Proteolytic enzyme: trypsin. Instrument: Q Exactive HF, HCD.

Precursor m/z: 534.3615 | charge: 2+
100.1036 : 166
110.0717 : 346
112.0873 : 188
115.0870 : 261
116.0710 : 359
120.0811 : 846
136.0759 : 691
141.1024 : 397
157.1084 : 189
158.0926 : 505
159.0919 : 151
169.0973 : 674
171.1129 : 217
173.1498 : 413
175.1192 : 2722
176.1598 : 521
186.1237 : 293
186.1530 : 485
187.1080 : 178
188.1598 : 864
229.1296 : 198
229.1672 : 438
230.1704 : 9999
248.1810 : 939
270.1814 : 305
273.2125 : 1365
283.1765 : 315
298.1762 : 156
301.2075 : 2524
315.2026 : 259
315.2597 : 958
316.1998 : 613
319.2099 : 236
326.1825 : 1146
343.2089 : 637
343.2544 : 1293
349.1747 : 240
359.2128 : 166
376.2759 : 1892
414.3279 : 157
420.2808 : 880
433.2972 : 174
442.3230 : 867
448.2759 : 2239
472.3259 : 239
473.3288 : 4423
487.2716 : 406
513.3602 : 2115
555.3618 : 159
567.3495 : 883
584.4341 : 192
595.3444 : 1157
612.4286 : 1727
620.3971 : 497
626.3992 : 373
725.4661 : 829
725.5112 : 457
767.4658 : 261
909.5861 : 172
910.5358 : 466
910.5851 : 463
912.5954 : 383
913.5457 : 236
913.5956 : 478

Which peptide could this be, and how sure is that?
[+229.1629]-IVAVIPAR - 99%

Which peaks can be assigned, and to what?
immonium R-NH3 (112.0873); y1-H2O (157.1084); y1-NH3 (158.0926); y1 (175.1192); y2-NH3 (229.1296); tag ion (230.1704); VAV internal (270.1814); a1 (315.2597); y3-NH3 (326.1825); y3 (343.2089); b1 (343.2544); a2 (414.3279); b2 (442.3230); b3 (513.3602); y5 (555.3618); a4 (584.4341); b4 (612.4286); y6 (626.3992); y7 (725.4661); b5 (725.5112)

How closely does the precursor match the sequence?
The error is +1.8 ppm, given a calculated m/z of 534.3606.